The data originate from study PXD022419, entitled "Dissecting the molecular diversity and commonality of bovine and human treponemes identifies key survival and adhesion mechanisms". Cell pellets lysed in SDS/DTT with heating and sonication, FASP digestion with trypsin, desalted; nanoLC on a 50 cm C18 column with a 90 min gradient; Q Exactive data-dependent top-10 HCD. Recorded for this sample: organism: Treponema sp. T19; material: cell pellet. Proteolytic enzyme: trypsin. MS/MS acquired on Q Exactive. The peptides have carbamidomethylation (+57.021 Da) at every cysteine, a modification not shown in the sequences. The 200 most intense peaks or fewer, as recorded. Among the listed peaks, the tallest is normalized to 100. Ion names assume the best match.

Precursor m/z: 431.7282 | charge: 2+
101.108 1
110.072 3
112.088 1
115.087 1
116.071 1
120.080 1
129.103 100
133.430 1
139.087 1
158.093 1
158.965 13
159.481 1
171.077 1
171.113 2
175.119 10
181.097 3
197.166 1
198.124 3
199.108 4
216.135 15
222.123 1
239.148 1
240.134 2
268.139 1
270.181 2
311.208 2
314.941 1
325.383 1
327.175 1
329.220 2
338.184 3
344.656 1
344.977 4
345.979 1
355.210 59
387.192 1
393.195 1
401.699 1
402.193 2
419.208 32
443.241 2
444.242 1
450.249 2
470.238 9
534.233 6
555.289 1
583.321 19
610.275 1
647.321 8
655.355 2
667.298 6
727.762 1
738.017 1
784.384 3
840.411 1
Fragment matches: {"175.119": "y1 +R", "419.208": "y3 +PM(+15.99)", "534.233": "y4 +D", "647.321": "y5 +I", "216.135": "b2 +SK", "329.220": "b3 +I", "158.093": "y1-NH3", "355.210": "y3-CH4SO", "470.238": "y4-CH4SO", "583.321": "y5-CH4SO", "198.124": "b2-H2O", "199.108": "b2-NH3", "311.208": "b3-H2O", "101.108": "immonium K", "112.088": "immonium R-NH3"}
Matches: {"SKIDPM(+15.99)R": 0.98}
Calculated monoisotopic mass: 861.4378 Da; Mass error: +4.6 ppm; Protein: Small ribosomal subunit protein uS13 (rpsM, A0AA87NNQ0); Position in protein: 36-42